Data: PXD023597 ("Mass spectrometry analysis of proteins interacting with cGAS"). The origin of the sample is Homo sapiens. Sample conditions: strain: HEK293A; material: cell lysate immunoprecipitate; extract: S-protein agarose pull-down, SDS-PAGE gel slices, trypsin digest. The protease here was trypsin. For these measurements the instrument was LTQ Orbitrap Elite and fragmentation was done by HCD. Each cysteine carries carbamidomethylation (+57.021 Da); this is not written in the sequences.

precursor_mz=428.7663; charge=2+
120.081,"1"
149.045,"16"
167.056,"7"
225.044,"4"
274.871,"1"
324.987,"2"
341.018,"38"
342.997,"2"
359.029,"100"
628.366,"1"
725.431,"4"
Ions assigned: none made
Top hit: no peptide assigned
Measured neutral mass: 855.518 Da